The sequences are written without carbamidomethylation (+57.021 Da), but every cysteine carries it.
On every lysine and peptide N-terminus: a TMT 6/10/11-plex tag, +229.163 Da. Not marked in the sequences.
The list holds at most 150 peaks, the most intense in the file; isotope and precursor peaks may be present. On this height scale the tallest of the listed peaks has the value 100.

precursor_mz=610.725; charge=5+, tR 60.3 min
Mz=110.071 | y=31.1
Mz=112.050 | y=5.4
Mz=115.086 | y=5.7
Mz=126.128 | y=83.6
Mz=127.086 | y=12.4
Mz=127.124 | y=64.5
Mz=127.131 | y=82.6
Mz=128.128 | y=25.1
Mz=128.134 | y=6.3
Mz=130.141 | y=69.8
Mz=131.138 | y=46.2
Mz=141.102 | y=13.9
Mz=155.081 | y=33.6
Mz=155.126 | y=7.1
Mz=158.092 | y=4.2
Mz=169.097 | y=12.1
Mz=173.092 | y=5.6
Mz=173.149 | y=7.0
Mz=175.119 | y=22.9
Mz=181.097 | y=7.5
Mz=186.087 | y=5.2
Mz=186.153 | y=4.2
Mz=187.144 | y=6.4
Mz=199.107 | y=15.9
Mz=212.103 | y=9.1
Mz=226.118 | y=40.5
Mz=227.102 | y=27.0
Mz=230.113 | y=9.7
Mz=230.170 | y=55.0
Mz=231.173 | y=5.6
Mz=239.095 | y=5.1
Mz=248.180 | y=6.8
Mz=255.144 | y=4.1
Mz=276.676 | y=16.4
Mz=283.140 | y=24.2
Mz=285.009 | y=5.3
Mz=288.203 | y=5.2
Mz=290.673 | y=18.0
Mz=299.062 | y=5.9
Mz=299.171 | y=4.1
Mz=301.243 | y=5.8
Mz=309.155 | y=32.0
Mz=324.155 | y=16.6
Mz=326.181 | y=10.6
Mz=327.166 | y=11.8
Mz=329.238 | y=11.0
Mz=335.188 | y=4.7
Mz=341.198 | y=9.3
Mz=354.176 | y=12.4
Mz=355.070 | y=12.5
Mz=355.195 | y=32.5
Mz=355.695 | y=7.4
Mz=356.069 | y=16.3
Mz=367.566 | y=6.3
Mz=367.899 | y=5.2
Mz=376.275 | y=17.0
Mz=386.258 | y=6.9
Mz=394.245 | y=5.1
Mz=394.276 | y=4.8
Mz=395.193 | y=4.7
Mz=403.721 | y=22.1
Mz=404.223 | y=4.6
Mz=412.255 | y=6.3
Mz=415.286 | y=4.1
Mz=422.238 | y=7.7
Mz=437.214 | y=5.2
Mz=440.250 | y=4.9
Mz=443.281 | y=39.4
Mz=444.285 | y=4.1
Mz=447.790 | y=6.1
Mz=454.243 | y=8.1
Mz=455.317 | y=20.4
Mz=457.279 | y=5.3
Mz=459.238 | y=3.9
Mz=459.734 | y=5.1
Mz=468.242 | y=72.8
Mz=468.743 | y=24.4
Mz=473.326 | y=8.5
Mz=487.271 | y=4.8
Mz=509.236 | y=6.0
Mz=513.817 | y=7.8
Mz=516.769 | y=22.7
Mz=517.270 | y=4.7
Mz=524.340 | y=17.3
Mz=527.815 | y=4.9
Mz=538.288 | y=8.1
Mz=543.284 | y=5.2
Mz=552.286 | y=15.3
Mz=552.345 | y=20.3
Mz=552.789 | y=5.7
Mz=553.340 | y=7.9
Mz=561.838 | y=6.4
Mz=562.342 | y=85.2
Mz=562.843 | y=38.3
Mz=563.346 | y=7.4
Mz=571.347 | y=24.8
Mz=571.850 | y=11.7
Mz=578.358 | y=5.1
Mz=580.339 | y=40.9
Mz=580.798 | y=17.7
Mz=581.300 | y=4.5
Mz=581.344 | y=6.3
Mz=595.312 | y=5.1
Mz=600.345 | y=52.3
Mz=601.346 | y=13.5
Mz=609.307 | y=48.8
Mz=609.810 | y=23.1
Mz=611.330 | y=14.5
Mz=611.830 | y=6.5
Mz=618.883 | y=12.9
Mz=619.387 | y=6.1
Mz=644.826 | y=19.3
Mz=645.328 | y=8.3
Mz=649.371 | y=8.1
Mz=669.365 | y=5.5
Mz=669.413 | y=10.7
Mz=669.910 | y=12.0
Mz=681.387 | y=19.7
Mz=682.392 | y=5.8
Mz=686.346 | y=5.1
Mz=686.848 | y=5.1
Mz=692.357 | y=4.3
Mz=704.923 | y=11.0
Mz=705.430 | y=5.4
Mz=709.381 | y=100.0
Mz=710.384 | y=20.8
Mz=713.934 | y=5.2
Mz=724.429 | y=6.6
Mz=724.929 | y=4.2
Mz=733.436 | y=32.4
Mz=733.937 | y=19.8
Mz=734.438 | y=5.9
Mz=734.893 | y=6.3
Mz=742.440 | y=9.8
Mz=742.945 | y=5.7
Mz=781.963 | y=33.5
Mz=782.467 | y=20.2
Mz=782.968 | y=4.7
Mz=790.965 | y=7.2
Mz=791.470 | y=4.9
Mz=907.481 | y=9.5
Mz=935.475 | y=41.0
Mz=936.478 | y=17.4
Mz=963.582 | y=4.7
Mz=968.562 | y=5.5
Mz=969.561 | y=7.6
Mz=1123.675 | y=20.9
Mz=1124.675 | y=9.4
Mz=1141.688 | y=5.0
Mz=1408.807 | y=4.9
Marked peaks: y1 (175.119) | y2 (288.203) | y5 (600.345) | b1 (329.238) | b2 (443.281) | b3 (580.339) | b3²⁺ (290.673) | b4 (709.381) | b4²⁺ (355.195) | b5²⁺ (403.721) | b6 (935.475) | b6²⁺ (468.242) | b7²⁺ (516.769) | b8²⁺ (552.286) | b9²⁺ (580.798) | b11²⁺ (644.826) | y1-NH3 (158.092) | y6-H3PO4 (669.365) | y6-H3PO4²⁺ (335.188) | y7-H3PO4²⁺ (513.817) | y8-H3PO4 (1123.675) | y8-H3PO4²⁺ (562.342) | y9-H3PO4²⁺ (618.883) | y10-H3PO4²⁺ (669.413) | y11-H3PO4²⁺ (704.923) | y12-H3PO4²⁺ (733.436) | y13-H3PO4²⁺ (781.963) | b4-NH3 (692.357) | b6-H2O²⁺ (459.238) | b8-H2O²⁺ (543.284) | b12-H2O²⁺ (686.346) | a1 (301.243) | a2 (415.286) | a3 (552.345) | a4 (681.387) | a6 (907.481) | int PG-CO (127.086) | int PA-CO (141.102) | int PG (155.081) | int PA (169.097) | int AT (173.092) | int TP-H2O (181.097) | int AGG (186.087) | int TP (199.107) | int GAT-H2O (212.103) | int PAG (226.118) | int EP (227.102) | int GAT (230.113) | int PAGG (283.140) | int PEP (324.155) | int GATP (327.166) | int PAGGA (354.176) | int PEPA (395.193) | int PGATL (440.250) | int PK (455.317) | int PEPAGG (509.236) | H immonium (110.071) | tag ion (230.170) | reporter ion (126.128) | reporter ion (127.124) | reporter ion (127.131) | reporter ion (128.128) | reporter ion (128.134) | reporter ion (130.141) | reporter ion (131.138) | tag ion M+1 (231.173) | b4²⁺ M+1 (355.695) | b5²⁺ M+1 (404.223) | b2 M+1 (444.285) | b6²⁺ M+1 (468.743) | b7²⁺ M+1 (517.270) | b8²⁺ M+1 (552.789) | y8-H3PO4²⁺ M+1 (562.843) | y8-H3PO4²⁺ M+2 (563.346) | b9²⁺ M+1 (581.300) | b3 M+1 (581.344) | y5 M+1 (601.346) | y9-H3PO4²⁺ M+1 (619.387) | b11²⁺ M+1 (645.328) | y10-H3PO4²⁺ M+1 (669.910) | a4 M+1 (682.392) | b12-H2O²⁺ M+1 (686.848) | y11-H3PO4²⁺ M+1 (705.430) | b4 M+1 (710.384) | y12-H3PO4²⁺ M+1 (733.937) | y12-H3PO4²⁺ M+2 (734.438) | y13-H3PO4²⁺ M+1 (782.467) | y13-H3PO4²⁺ M+2 (782.968) | b6 M+1 (936.478) | y8-H3PO4 M+1 (1124.675)
Interpretation: VNHEPEPAGGATPGATLPKS(ph)PSQLR
Estimated confidence: almost certain, 99%
Mods: phosphorylation on S20
Chemical formula: C124[13C]8H216N35[15N]2O43P
Calculated mass: 3048.5799 Da
Explained intensity: 78%
Cleavages seen: 13 of 24
From protein: Myc box-dependent-interacting protein 1 (BIN1, O00499)
Residues: 312-336
Taxon: Homo sapiens

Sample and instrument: In terms of species, the sample is from Homo sapiens. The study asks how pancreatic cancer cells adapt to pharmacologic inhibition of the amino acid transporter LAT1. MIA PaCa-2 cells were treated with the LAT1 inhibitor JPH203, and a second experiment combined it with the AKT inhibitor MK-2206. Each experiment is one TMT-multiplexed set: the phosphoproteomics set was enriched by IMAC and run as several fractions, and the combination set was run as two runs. Proteins were subjected to digestion with trypsin. Measured on Q Exactive.